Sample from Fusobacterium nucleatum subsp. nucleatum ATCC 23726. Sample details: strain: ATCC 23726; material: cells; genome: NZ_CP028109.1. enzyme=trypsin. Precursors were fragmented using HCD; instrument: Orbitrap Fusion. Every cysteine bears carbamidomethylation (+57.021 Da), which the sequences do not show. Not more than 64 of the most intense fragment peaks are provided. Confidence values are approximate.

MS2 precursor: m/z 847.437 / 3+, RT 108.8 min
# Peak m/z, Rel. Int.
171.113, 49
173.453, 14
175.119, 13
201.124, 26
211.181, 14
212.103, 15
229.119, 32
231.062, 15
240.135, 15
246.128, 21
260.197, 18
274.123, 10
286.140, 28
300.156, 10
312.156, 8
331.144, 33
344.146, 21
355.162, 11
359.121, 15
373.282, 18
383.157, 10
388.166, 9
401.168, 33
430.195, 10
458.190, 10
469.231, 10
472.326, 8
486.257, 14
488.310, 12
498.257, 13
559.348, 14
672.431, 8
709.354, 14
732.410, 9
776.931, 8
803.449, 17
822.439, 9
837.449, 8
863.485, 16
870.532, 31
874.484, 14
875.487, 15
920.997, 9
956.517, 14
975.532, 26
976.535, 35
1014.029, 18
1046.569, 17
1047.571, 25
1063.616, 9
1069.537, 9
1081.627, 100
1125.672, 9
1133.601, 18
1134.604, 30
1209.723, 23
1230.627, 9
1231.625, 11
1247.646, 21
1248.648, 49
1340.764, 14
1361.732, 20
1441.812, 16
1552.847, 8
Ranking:
#1 GLN(+0.98)DLDADGVQTMKPNPTLADLLK	confident
Chemical formula: C109H182N28O39S
Monoisotopic mass: 2539.2840 Da
Intensity explained: 44%
Backbone bonds with an ion: 17 of 23
Protein's organism: Fusobacterium nucleatum
Observed mass: 2539.289 Da
Annotated peaks:
b2: 171.113
y2: 260.197
b3: 286.140
internal LDA: 300.156
internal LN(+0.98)D: 344.146
internal DADG: 359.121
y3: 373.282
b4-18: 383.157
b4: 401.168
y4: 488.310
internal PTLAD: 498.257
y5: 559.348
y6: 672.431
y14-17(2+): 776.931
y16(2+): 863.485
y8: 870.532
y17(2+): 920.997
y18(2+): 956.517
y19(2+): 1014.029
y10-18: 1063.616
y10: 1081.627
y11: 1209.723
y12: 1340.764
y13: 1441.812
y14-17: 1552.847